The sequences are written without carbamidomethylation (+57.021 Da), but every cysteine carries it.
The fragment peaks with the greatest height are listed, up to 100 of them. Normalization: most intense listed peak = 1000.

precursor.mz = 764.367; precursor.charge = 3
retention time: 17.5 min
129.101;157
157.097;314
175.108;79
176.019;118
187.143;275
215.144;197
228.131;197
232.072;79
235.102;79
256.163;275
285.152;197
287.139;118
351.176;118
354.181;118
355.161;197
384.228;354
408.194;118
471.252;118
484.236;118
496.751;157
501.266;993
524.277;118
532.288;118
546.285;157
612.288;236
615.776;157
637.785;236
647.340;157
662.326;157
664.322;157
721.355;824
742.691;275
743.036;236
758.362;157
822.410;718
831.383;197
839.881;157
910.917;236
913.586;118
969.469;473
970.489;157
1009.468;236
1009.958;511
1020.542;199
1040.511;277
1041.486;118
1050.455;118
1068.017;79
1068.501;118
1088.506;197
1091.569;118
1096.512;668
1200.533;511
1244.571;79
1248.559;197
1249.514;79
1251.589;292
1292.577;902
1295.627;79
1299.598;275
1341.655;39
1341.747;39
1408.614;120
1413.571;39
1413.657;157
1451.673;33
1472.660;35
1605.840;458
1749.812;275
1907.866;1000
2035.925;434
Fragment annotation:
y_4 501.266
y_5 +Y 664.322
y_6 +G 721.355
y_7 +T 822.410
y_8 +F 969.469
y_9 +A 1040.511
y_10 +C 1200.533
y_11 +V 1299.598
y_12 +N 1413.657
y_14²⁺ +QH 839.881
y_15 +A 1749.812
y_16²⁺ +A 910.917
y_17 +S 1907.866
y_18 +Q 2035.925
y_19²⁺ +V 1068.017
y_20²⁺ +G 1096.512
b_2 +VG 157.097
b_3 +V 256.163
b_4 +Q 384.228
b_5 +S 471.252
b_10²⁺ 496.751
b_11 +V 1091.569
b_11²⁺ 546.285
b_12 +C 1251.589
y_4-NH3 484.236
y_14-NH3²⁺ 831.383
y_18-H2O²⁺ 1009.468
y_18-NH3²⁺ 1009.958
b_6-H2O 524.277
b_14-H2O 1451.673
a_2 129.101
precursor-H2O³⁺ 758.362
int HNV 351.176
int PQE 355.161
Interpretation: VGVQSAAQHNVCAFTGYPQEK (prob. 99%)
PTMs: only the fixed ones
Elemental formula: C99H151N29O32S
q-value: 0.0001
Stretches of unproven order: Q8-H9, P18-K21

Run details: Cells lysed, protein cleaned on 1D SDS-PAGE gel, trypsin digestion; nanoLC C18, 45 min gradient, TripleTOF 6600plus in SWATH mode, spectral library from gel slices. Recorded for this sample: organism: Schwanniomyces etchellsii; strain: CECT 11406; material: yeast cells. Protease used: trypsin. MS instrument: TripleTOF 6600+.